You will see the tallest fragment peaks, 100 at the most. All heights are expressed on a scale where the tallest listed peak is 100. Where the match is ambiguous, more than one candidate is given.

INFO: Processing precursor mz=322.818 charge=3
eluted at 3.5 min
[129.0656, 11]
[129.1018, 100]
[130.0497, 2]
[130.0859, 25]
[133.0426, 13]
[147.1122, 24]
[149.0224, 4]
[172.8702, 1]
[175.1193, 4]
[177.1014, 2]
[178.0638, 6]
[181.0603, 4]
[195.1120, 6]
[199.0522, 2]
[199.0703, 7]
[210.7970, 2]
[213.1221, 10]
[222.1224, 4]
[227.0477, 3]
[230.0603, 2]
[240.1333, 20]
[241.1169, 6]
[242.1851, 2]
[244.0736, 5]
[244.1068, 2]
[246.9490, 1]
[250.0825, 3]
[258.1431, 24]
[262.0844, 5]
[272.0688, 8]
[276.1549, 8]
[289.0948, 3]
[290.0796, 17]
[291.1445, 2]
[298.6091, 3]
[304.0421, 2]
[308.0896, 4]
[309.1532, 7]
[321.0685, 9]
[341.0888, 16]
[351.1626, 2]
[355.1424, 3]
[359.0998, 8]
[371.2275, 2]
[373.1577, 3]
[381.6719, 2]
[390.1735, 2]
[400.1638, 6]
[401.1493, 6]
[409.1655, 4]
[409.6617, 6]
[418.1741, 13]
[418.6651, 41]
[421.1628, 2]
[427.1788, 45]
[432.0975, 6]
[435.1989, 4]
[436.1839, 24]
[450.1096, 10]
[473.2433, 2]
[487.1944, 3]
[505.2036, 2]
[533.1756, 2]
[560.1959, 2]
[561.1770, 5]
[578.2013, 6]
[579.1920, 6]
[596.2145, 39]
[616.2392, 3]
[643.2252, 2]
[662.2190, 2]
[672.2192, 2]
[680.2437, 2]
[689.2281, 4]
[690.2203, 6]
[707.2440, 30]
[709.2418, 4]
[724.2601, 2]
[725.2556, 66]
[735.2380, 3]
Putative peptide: IKEC(cam)C(cam)EK - low, 50%; else LKEC(cam)C(cam)EK - low, 50%
Fragment ions (best match): 129.10 -> y1-18; 725.26 -> y5; 427.18 -> y6^2; 418.67 -> y6-17^2; 596.21 -> y4; 707.24 -> y5-18; 130.09 -> y1-17; 147.11 -> y1; 258.14 -> y2-18; 436.18 -> y3; 290.08 -> int(EC(cam)); 133.04 -> imm. C(cam); 418.17 -> y3-18; 450.11 -> int(EC(cam)C(cam)); 321.07 -> int(C(cam)C(cam)); 272.07 -> int(EC(cam)-18); 276.15 -> y2; 578.20 -> y4-18; 432.10 -> int(EC(cam)C(cam)-18); 579.19 -> y4-17; 262.08 -> int(EC(cam)-28); 298.61 -> y4^2; 242.19 -> b2; 371.23 -> b3

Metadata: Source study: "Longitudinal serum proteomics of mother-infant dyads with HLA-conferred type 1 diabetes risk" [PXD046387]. The material is from Homo sapiens. Digestion protease: trypsin. Fragmentation by HCD; spectra measured on Q Exactive HF.